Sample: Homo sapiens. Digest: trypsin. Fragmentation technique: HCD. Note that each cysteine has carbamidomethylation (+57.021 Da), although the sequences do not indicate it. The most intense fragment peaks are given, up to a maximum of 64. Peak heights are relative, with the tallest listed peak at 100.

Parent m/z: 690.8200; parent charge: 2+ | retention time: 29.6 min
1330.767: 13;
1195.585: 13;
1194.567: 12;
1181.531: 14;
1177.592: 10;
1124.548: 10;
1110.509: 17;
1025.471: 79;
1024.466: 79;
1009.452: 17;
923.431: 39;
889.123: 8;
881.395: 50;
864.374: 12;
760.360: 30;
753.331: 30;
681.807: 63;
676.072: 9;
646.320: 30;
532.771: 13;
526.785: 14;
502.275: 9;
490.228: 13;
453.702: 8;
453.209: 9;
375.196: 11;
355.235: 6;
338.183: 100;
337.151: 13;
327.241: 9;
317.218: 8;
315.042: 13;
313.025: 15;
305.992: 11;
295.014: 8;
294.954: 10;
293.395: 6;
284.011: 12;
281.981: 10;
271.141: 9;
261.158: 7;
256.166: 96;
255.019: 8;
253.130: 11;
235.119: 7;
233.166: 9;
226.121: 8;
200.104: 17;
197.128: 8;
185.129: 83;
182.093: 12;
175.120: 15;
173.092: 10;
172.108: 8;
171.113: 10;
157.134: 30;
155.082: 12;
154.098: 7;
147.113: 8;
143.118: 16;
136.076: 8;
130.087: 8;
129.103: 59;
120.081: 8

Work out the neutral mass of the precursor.
1379.625 Da, i.e. (m/z − 1.00728) × 2.

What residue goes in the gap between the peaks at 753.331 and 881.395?
Taking the difference yields 128.064, in agreement with glutamine (Q), residue mass 128.059.

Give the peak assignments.
immonium Y at 136.076 | a2+ at 172.108 | y1+ at 175.120 | b2-H2O+ at 182.093 | b2+ at 200.104 | b3-H2O+ at 253.130 | b3+ at 271.141 | y2+ at 338.183 | y3+ at 453.209 | y5+ at 753.331 | y6-NH3+ at 864.374 | y6+ at 881.395 | y7+ at 1009.452 | y8+ at 1110.509 | y9+ at 1181.531

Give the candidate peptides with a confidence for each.
QAATQQNWDYR
Conf.: 99%